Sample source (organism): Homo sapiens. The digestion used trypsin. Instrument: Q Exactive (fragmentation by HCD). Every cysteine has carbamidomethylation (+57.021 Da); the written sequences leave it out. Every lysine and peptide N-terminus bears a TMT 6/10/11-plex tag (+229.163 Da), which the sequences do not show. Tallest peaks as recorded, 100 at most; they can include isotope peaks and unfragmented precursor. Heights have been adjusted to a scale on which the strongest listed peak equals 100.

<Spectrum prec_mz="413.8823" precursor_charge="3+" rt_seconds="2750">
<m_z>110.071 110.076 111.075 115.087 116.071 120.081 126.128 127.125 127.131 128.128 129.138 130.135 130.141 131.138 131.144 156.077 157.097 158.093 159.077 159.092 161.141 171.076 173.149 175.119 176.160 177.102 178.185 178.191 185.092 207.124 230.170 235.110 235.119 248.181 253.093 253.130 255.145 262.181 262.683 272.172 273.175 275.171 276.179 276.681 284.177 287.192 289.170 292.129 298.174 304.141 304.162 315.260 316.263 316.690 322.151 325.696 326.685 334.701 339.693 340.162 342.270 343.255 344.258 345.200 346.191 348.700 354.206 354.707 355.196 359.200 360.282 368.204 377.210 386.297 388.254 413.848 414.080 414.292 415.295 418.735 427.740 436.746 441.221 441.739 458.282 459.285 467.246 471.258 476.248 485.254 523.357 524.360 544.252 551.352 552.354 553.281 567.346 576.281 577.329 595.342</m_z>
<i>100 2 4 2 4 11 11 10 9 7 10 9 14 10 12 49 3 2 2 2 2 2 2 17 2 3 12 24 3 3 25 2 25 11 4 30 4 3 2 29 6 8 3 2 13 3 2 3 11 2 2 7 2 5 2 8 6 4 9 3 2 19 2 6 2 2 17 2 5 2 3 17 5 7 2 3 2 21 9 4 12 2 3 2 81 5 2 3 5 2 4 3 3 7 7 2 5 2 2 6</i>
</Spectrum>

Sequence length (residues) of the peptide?
The peptide is 9 residues long.

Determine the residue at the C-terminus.
Histidine, i.e. H.

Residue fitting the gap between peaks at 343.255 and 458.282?
Peak-to-peak difference 115.027; matches aspartate (D), residue mass 115.027.

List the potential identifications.
IDHTGFSPH
Confidence in the match: very high, 99%

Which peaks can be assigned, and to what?
110.071 -> immonium H, 458.282 -> b2, 156.077 -> y1, 253.130 -> y2, 235.119 -> y2-H2O, 230.170 -> cleaved tag, 343.255 -> b1, 368.204 -> b5-H2O^2+, 130.141 -> reporter ion, 131.144 -> reporter ion, 126.128 -> reporter ion, 298.174 -> b3^2+, 120.081 -> immonium F, 129.138 -> reporter ion, 131.138 -> reporter ion, 127.125 -> reporter ion, 127.131 -> reporter ion, 339.693 -> b4-H2O^2+, 130.135 -> reporter ion, 315.260 -> a1, 128.128 -> reporter ion, 595.342 -> b3, 459.285 -> b2 isotope, 377.210 -> b5^2+, 567.346 -> a3, 111.075 -> immonium H isotope, 253.093 -> internal DH, 340.162 -> y3, 185.092 -> internal SP, 157.097 -> internal SP-CO, 292.129 -> internal GFS, 544.252 -> y5, 441.739 -> b6-H2O^2+, 159.077 -> internal TG, 577.329 -> b3-H2O, 322.151 -> y3-H2O, 348.700 -> b4^2+, 316.263 -> a1 isotope, 344.258 -> b1 isotope, 235.110 -> internal FS, 485.254 -> b7-H2O^2+, 289.170 -> b3-H2O^2+